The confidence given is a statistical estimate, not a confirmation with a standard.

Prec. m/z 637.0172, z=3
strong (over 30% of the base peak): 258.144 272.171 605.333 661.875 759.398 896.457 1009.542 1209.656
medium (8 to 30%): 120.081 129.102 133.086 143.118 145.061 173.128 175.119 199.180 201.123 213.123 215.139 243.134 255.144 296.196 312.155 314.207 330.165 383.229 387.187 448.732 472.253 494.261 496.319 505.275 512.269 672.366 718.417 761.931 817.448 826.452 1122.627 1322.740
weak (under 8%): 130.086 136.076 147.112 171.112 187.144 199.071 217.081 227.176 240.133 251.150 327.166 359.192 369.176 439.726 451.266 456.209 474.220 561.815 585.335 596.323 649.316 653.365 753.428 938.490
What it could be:
  SGLESIISIIHSSLAEPR 0.99
PTMs: none; Theoretical neutral mass: 1908.0316 Da; Mass error: -1.0 ppm; Intensity explained: 87%; Protein's organism: Homo sapiens; Neutral mass: 1908.030 Da
Annotation:
mz,ion
175.119,y1
272.171,y2
472.253,y4
585.335,y5
672.366,y6
759.398,y7
896.457,y8
448.732,y8 2+
1009.542,y9
505.275,y9 2+
1122.627,y10
561.815,y10 2+
1209.656,y11
605.333,y11 2+
1322.740,y12
661.875,y12 2+
718.417,y13 2+
761.931,y14 2+
826.452,y15 2+
145.061,b2
258.144,b3
387.187,b4
474.220,b5
255.144,y2-NH3
439.726,y8-H2O 2+
596.323,y11-H2O 2+
653.365,y12-NH3 2+
817.448,y15-H2O 2+
240.133,b3-H2O
369.176,b4-H2O
456.209,b5-H2O
359.192,a4
143.118,GL-CO internal
171.112,GL internal
173.128,SI-CO internal
199.071,ES-H2O internal
199.180,II-CO internal
201.123,SI internal
215.139,LE-CO internal
217.081,ES internal
227.176,II internal
243.134,LE internal
251.150,IH internal
296.196,SII-H2O internal
312.155,LES-H2O internal
314.207,SII internal
330.165,LES internal
451.266,SIIH internal

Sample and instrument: Organism(s): Homo sapiens. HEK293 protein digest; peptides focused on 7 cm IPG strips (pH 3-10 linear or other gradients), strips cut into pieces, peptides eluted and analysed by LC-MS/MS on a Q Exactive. Sample conditions: run type: fraction series; strain: HEK293; material: cells; dose: 250 µg peptide; fraction: 03. Fragmentation was done with HCD.